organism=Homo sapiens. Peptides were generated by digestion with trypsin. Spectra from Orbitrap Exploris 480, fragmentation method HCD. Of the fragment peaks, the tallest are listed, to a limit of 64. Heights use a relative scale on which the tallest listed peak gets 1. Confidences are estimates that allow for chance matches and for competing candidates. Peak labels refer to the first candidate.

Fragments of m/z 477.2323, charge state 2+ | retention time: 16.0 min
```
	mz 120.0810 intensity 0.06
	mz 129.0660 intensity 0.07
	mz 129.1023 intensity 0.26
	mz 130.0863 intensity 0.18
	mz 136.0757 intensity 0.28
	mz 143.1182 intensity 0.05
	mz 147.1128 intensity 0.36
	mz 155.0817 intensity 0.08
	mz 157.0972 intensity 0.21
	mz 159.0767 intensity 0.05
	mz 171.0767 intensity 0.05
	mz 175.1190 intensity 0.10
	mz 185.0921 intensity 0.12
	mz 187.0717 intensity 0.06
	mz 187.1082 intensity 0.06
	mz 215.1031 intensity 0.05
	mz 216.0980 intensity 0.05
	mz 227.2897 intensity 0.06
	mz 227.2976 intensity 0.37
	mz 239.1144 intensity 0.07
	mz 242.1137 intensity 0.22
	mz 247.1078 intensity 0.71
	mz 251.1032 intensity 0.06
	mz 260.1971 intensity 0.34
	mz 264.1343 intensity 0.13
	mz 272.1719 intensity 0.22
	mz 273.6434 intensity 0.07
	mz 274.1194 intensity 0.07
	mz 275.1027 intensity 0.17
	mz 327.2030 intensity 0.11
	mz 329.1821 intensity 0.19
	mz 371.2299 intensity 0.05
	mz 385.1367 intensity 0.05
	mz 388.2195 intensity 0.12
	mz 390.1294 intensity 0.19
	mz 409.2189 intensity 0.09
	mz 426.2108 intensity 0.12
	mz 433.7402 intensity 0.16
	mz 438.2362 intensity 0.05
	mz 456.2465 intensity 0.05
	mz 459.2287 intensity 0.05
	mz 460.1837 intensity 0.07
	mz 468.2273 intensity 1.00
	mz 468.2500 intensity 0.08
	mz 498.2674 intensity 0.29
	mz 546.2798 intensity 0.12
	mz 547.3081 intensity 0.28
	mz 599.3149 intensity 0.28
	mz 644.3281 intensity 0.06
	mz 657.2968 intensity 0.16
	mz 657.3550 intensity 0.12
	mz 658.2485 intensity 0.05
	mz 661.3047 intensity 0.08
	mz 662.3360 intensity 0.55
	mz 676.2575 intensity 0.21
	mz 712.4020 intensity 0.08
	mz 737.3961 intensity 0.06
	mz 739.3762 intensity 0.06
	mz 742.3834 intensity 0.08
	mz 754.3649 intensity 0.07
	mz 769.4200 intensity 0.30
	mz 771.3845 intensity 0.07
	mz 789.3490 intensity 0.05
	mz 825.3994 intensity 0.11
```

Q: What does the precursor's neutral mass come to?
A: By the relation M = (m/z − 1.00728) × 2, M is 952.450 Da.

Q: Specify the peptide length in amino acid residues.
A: 8 amino acid residues.

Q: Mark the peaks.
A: 129.1023 -> y1-H2O | 130.0863 -> y1-NH3 | 136.0757 -> imm(Y) | 147.1128 -> y1 | 159.0767 -> internal-AS | 187.0717 -> internal-DA | 260.1971 -> y2 | 264.1343 -> a2 | 274.1194 -> b2-H2O | 275.1027 -> b2-NH3 | 371.2299 -> y3-H2O | 390.1294 -> b3-NH3 | 460.1837 -> b4-H2O | 468.2273 -> precursor-H2O(2+) | 547.3081 -> y5 | 644.3281 -> y6-H2O | 662.3360 -> y6 | 676.2575 -> b6-H2O | 789.3490 -> b7-H2O | 825.3994 -> y7

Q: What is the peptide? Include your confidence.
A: QYDASELK, very strong

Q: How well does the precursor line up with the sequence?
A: The deviation from the calculated m/z of 477.2324 is -0.1 ppm.

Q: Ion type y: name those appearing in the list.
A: y1, y2, y5, y6 and y7.

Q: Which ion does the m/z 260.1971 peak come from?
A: Identity of m/z 260.1971: y2 - the last 2 residues (LK), charge 1+.